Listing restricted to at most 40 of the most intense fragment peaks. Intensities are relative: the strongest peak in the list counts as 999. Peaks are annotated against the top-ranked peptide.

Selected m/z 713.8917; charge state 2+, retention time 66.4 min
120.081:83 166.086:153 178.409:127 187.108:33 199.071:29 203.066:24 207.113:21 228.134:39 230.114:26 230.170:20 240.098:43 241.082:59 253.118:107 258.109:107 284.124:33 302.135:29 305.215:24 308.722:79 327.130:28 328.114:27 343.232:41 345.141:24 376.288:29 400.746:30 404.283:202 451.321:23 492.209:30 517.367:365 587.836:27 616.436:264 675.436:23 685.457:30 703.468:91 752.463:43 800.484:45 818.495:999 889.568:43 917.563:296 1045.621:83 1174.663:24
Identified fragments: [(120.08, "imm F"), (166.09, "y1"), (187.11, "int. VS"), (203.07, "int. SD"), (228.13, "int. VQ"), (230.11, "int. QE-CO"), (240.10, "int. QE-H2O"), (253.12, "y2"), (258.11, "int. QE"), (284.12, "int. VSD-H2O"), (302.14, "int. VSD"), (305.22, "tag ion"), (327.13, "int. QES-H2O"), (345.14, "int. QES"), (376.29, "a1"), (404.28, "b1"), (492.21, "y4-H2O"), (517.37, "b2"), (616.44, "b3"), (685.46, "b4-H2O"), (703.47, "b4"), (800.48, "b5-H2O"), (818.50, "b5"), (889.57, "a6"), (917.56, "b6"), (1045.62, "b7"), (1174.66, "b8")]
Best match: (+304.21)-VIVSDVQESF (prob. 99%)
Precursor error: +0.9 ppm | Bond coverage: 9 of 9 | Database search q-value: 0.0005 | Species: Homo sapiens | Peptide ends: one end was not made by the enzyme | Order not fixed by the main ion series: none

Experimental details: The specimen is from Homo sapiens. Sample conditions: strain: HCT116; material: cell lysate; extract: soluble fraction after 48-58 °C heat gradient; multiplexed treatments: water control, O-acetyl-ADP-ribose, ADP-ribose, nicotinamide, NAD, AMP (1 mM each). The digest was prepared with trypsin. Instrument: Orbitrap Fusion Lumos (fragmentation by HCD).